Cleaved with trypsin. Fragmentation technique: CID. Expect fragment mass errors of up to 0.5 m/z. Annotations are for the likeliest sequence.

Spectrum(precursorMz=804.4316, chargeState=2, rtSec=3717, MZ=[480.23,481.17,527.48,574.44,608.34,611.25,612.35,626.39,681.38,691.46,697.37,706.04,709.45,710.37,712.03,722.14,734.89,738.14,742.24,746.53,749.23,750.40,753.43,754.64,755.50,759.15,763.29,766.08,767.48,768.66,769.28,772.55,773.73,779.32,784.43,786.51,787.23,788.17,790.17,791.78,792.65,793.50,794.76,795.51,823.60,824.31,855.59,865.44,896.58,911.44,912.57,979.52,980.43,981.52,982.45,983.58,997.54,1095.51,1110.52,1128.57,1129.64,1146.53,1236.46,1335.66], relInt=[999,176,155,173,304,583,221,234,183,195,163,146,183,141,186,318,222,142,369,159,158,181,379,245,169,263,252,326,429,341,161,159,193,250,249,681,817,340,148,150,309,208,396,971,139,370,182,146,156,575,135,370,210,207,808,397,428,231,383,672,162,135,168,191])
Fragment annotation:
480.23	y4
611.25	y5
710.37	y6
767.48	y7
824.31	y8
911.44	y9
982.45	y10
1095.51	y11
691.46	y15²⁺
626.39	b7
697.37	b8
784.43	b9
997.54	b12
1128.57	b13
608.34	b7-H2O
979.52	b12-H2O
795.51	p-H2O²⁺
481.17	y4+i
612.35	y5+i
912.57	y9+i
980.43	b12-H2O+i
983.58	y10+i
1129.64	b13+i
ID: LLGGATIASGGVMPNIH
Reliability: confident
Molecular formula: C70H118N20O21S
Explained intensity: 47%
Bond coverage: 9 of 16
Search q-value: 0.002
Measured neutral mass: 1606.849 Da
Residues whose order the peaks leave open: G3-T6, P14-H17